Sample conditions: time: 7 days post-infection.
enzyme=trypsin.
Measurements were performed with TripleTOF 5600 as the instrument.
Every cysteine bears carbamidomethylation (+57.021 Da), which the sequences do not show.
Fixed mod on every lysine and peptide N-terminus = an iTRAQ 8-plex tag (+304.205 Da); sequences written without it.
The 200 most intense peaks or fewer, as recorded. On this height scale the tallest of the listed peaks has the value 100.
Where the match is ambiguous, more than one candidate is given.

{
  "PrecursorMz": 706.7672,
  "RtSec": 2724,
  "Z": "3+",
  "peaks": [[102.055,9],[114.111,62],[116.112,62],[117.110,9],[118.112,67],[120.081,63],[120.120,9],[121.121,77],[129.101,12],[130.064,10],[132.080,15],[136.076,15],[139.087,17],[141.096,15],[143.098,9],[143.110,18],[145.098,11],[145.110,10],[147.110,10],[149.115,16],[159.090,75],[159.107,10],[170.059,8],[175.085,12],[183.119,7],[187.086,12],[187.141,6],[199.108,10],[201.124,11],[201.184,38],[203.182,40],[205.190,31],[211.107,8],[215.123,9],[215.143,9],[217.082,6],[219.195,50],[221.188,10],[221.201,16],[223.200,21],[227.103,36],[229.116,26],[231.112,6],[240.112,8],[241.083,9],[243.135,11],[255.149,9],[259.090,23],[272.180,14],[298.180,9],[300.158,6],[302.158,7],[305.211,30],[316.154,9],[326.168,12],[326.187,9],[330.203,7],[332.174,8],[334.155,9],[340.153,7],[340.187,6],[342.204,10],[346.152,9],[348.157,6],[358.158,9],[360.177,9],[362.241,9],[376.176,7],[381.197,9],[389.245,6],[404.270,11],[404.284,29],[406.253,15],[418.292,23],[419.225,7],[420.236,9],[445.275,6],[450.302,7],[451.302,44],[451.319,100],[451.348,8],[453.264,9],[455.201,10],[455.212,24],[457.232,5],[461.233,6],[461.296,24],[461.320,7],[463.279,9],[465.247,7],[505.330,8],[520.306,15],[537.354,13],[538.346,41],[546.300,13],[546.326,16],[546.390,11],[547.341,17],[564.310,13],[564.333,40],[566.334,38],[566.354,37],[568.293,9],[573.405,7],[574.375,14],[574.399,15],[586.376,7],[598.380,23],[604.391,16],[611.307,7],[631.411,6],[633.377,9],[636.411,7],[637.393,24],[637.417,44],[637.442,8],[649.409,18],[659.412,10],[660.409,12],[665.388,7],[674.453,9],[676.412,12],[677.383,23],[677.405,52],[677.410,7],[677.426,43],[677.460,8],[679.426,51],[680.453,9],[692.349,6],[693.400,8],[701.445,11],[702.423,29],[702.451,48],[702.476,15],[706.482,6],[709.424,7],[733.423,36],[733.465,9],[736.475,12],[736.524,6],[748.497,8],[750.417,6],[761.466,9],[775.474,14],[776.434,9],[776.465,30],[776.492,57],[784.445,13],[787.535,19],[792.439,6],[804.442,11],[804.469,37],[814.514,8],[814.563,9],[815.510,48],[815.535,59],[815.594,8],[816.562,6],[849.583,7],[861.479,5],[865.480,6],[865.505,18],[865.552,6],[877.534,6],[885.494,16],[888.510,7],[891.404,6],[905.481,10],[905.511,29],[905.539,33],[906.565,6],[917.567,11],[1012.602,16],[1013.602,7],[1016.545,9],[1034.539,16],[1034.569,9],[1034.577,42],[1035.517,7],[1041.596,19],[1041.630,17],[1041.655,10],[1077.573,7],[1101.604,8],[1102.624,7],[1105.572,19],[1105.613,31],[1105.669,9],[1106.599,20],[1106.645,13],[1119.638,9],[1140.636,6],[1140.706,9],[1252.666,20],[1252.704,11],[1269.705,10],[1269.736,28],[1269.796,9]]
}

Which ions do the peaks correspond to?
451.319 = y1 +K; 538.346 = y2 +S; 637.417 = y3 +V; 736.475 = y4 +V; 849.583 = y5 +L; 404.284 = b1 +V; 461.296 = b2 +G; 574.375 = b3 +I; 702.451 = b4 +Q; 815.535 = b5 +L; 1041.630 = b7 +PE; 1140.706 = b8 +V; 1269.736 = b9 +E; 1252.704 = b9-NH3; 546.390 = a3; 674.453 = a4; 787.535 = a5; 102.055 = imm. E; 305.211 = cleaved tag; 114.111 = tag reporter; 116.112 = tag reporter; 117.110 = tag reporter; 118.112 = tag reporter; 120.120 = tag reporter; 121.121 = tag reporter

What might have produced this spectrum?
VGIQLPEVELVVSK
Estimated probability: 0.99

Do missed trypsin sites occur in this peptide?
Missed cleavages: none.

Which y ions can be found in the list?
y1, y2, y3, y4 and y5.